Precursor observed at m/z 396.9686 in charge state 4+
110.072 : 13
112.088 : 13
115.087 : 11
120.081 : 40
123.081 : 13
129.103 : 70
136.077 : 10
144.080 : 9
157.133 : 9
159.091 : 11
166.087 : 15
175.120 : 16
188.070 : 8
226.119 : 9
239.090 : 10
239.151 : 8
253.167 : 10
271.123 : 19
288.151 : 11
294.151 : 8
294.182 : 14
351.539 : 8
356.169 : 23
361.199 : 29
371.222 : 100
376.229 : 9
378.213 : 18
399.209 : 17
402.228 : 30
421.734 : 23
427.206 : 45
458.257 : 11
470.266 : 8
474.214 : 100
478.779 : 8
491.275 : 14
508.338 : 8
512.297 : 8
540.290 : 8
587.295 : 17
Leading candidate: MRADLRVRPEWR
Match confidence: confident
Modified residues: none
Chemical formula: C68H113N25O17S
Monoisotopic mass: 1583.8467 Da
Precursor error: -0.9 ppm
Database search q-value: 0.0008
Source protein: Alginate export domain-containing protein (NITMOv2_4425, A0A0K2GIM6)
Position in protein: 79-90
Residues the ladder does not order: M1-R2, A3-D4, R6-V7, R8-E10
Peak labels:
imm R-NH3 112.088
imm W 159.091
y1 175.120
b2-NH3 271.123
b2 288.151
b5++ 294.151
y2 361.199
y8+++ 371.222
b7++ 421.734
b4 474.214
b8-NH3++ 491.275
b5 587.295

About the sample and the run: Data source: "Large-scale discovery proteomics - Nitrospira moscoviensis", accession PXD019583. Taxonomy: Nitrospira moscoviensis. The sample: strain: M-1; genome: NZ_CP011801.1; material: cells; medium: NOB mineral salts medium with nitrite; setting: membrane bioreactor, steady state; extract: membrane protein fraction (DDM solubilised). Enzyme: chymotrypsin. Spectrometer: Q Exactive.